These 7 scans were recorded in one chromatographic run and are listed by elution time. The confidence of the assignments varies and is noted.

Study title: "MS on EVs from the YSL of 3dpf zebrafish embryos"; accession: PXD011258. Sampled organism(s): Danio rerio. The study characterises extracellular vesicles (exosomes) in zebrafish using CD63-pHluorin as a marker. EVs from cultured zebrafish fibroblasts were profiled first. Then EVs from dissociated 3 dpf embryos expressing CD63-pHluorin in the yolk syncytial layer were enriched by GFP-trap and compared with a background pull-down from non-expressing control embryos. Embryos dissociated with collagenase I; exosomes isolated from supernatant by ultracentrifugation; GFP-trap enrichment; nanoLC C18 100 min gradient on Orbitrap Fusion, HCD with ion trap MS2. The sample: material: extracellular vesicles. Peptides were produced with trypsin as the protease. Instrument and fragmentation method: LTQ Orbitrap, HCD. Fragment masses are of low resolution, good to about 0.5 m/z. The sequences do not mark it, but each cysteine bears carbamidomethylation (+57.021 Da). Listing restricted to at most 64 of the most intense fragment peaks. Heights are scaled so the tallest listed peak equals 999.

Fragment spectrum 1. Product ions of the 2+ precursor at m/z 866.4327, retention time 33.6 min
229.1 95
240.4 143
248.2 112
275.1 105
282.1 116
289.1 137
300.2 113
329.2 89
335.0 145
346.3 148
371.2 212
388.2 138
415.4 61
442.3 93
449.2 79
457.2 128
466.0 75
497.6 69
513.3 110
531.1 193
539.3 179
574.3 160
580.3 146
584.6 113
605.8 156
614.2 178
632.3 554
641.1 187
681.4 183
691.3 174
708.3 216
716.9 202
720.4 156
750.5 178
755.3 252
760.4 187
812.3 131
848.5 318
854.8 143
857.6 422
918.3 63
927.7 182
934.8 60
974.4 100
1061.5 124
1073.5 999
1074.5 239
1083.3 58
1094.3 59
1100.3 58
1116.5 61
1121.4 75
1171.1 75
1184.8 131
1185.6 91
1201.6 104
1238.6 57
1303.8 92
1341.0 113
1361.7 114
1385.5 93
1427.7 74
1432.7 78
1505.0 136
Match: [Acetyl]-VSAACQPESKPSISTK 85%
Theoretical neutral mass: 1730.8509 Da
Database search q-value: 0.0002
Protein: Vitellogenin 3, phosvitinless isoform X1 (vtg3, A0AC58GPD5)
What each peak is:
  248.2 y2
  335.0 y3
  632.3 y6
  760.4 y7
  1073.5 y10
  1201.6 y11
  1361.7 y12
  681.4 y12 2+
  1432.7 y13
  716.9 y13 2+
  229.1 b2
  371.2 b4
  531.1 b5
  1100.3 b10
  614.2 y6-H2O
  415.4 y8-H2O 2+
  282.1 b3-H2O
  1083.3 b10-NH3
  857.6 precursor-H2O 2+
  1074.5 y10 isotope

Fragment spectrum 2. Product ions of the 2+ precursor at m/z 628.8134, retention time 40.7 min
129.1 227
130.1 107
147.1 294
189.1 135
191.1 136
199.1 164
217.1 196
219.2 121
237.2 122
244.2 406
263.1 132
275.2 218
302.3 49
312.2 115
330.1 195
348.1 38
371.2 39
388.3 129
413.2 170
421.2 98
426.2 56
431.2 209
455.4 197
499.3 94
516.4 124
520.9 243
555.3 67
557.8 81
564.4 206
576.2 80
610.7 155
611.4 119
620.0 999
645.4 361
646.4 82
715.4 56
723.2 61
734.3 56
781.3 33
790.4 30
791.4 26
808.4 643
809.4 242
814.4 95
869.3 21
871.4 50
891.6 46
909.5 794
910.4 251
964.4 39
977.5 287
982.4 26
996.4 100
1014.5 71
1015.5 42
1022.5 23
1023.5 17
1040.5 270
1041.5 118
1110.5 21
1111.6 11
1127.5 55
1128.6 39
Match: ESMTYEQLKK 99%
Theoretical neutral mass: 1255.6118 Da
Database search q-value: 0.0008
What each peak is:
  147.1 y1
  275.2 y2
  388.3 y3
  516.4 y4
  645.4 y5
  808.4 y6
  909.5 y7
  455.4 y7 2+
  1040.5 y8
  520.9 y8 2+
  1127.5 y9
  564.4 y9 2+
  217.1 b2
  348.1 b3
  869.3 b7
  982.4 b8
  1110.5 b9
  129.1 y1-H2O
  499.3 y4-NH3
  790.4 y6-H2O
  891.6 y7-H2O
  1022.5 y8-H2O
  555.3 y9-H2O 2+
  199.1 b2-H2O
  330.1 b3-H2O
  431.2 b4-H2O
  723.2 b6-H2O
  964.4 b8-H2O
  189.1 a2
  421.2 a4
  620.0 precursor-H2O 2+
  646.4 y5 isotope
  809.4 y6 isotope
  910.4 y7 isotope
  1041.5 y8 isotope
  1111.6 b9 isotope
  1128.6 y9 isotope

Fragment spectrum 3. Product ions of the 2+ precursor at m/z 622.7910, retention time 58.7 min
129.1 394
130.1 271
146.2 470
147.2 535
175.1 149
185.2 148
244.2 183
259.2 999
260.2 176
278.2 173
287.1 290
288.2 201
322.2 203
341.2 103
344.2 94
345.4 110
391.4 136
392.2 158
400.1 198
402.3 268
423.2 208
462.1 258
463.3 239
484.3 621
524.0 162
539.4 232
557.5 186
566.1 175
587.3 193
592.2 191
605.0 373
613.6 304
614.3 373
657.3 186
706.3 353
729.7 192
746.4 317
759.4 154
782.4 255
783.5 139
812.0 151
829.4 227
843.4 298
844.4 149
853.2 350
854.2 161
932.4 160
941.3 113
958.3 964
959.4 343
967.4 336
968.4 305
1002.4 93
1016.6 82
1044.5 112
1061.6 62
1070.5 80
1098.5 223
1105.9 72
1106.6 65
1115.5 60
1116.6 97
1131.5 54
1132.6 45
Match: [Delta:H(2)C(2)]-IFDHNEANMK 40%
What each peak is:
  147.2 y1
  278.2 y2
  392.2 y3
  463.3 y4
  592.2 y5
  706.3 y6
  843.4 y7
  958.3 y8
  287.1 b2
  402.3 b3
  539.4 b4
  782.4 b6
  853.2 b7
  967.4 b8
  484.3 b8 2+
  1098.5 b9
  129.1 y1-H2O
  259.2 a2
  1070.5 a9
  613.6 precursor-H2O 2+
  783.5 b6 isotope
  844.4 y7 isotope
  854.2 b7 isotope
  959.4 y8 isotope

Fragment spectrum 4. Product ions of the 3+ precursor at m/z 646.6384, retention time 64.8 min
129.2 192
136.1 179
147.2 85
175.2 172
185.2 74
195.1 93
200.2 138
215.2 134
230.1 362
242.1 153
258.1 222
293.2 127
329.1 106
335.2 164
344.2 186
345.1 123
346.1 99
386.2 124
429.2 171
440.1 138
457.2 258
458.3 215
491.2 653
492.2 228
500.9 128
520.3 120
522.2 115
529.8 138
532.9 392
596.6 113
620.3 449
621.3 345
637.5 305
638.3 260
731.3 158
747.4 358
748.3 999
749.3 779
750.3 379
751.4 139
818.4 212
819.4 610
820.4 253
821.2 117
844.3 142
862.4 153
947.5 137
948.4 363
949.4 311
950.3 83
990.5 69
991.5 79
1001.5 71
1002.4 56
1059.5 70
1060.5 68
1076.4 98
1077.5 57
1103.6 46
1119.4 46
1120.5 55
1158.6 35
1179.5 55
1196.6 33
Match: TQNIYELQEAGAQ[Deamidated]GVCR 98%
Theoretical neutral mass: 1936.8949 Da
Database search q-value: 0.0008
What each peak is:
  175.2 y1
  335.2 y2
  491.2 y4
  748.3 y7
  819.4 y8
  948.4 y9
  1076.4 y10
  230.1 b2
  344.2 b3
  457.2 b4
  862.4 b7
  990.5 b8
  1119.4 b9
  1059.5 y10-NH3
  529.8 y10-H2O 2+
  440.1 b4-NH3
  844.3 b7-H2O
  429.2 a4
  620.3 y5 or b5
  731.3 b6-H2O or y7-NH3
  136.1 Imm-Y
  492.2 y4 isotope
  820.4 y8 isotope
  1077.5 y10 isotope

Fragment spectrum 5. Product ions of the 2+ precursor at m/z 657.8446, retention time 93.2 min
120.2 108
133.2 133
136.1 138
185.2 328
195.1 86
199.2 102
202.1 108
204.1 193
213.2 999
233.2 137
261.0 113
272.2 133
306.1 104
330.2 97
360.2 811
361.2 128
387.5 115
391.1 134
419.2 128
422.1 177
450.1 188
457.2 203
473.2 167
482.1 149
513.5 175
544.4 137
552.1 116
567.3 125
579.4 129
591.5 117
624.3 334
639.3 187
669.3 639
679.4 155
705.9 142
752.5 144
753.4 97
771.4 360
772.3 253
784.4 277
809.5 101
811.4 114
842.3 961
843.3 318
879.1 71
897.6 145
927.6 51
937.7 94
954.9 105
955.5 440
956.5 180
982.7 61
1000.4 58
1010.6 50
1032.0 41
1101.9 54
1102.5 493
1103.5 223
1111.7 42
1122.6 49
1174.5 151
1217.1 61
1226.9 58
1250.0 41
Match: [Acetyl]-VAFIAFGPHEGK 85%
Theoretical neutral mass: 1313.6768 Da
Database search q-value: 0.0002
Protein: Large ribosomal subunit protein eL14 (rpl14, Q6DRN7)
What each peak is:
  204.1 y2
  567.3 y5
  624.3 y6
  771.4 y7
  842.3 y8
  955.5 y9
  1102.5 y10
  552.1 y10 2+
  213.2 b2
  360.2 b3
  473.2 b4
  544.4 b5
  982.7 b9
  1111.7 b10
  195.1 b2-H2O
  185.2 a2
  120.2 Imm-F
  361.2 b3 isotope
  843.3 y8 isotope
  956.5 y9 isotope
  1103.5 y10 isotope

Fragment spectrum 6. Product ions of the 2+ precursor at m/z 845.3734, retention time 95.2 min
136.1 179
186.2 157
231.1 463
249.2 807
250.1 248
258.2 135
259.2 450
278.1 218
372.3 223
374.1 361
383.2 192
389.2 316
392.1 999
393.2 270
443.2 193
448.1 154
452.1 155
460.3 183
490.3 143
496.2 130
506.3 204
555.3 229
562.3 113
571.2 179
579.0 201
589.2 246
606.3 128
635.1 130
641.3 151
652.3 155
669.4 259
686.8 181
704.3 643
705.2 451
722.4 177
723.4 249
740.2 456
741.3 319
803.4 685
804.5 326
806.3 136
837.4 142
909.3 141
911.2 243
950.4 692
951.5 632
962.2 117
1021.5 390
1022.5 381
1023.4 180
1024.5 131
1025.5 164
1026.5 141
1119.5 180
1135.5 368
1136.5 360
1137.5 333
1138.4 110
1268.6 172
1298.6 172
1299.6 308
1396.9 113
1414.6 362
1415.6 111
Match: [Acetyl]-SFDYNAFVDEANQK 85%
Theoretical neutral mass: 1688.7318 Da
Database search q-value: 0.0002
Protein: Apolipoprotein Bb, tandem duplicate 1 isoform X1 (apobb.1, A0A8M2B7H0)
What each peak is:
  389.2 y3
  460.3 y4
  589.2 y5
  704.3 y6
  803.4 y7
  950.4 y8
  1021.5 y9
  1135.5 y10
  1298.6 y11
  392.1 b3
  555.3 b4
  669.4 b5
  740.2 b6
  258.2 y2-NH3
  443.2 y4-NH3
  571.2 y5-H2O
  259.2 b2-H2O
  374.1 b3-H2O
  652.3 b5-NH3
  722.4 b6-H2O
  723.4 b6-NH3
  249.2 a2
  641.3 a5
  136.1 Imm-Y
  393.2 b3 isotope
  804.5 y7 isotope

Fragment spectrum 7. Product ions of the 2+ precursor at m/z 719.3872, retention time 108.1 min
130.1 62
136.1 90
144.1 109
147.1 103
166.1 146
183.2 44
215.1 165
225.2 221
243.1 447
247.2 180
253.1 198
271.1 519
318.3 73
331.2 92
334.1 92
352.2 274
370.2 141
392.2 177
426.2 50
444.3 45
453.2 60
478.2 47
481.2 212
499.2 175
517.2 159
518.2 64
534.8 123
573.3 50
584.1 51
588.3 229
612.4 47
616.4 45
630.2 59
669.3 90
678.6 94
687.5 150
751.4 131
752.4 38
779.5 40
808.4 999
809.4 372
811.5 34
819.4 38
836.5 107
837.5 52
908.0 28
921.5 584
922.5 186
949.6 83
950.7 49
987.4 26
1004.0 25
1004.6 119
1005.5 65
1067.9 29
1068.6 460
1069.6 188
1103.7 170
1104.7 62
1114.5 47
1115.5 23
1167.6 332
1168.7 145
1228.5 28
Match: [Acetyl]-EVVM[Oxidation]LGYGSLIAK 45%
What each peak is:
  147.1 y1
  331.2 y3
  444.3 y4
  588.3 y6
  751.4 y7
  808.4 y8
  921.5 y9
  1068.6 y10
  534.8 y10 2+
  1167.6 y11
  271.1 b2
  370.2 b3
  517.2 b4
  630.2 b5
  130.1 y1-NH3
  253.1 b2-H2O
  352.2 b3-H2O
  499.2 b4-H2O
  612.4 b5-H2O
  669.3 b6-H2O
  144.1 a1
  243.1 a2
  136.1 Imm-Y
  518.2 b4 isotope
  752.4 y7 isotope
  809.4 y8 isotope
  922.5 y9 isotope
  1069.6 y10 isotope
  1168.7 y11 isotope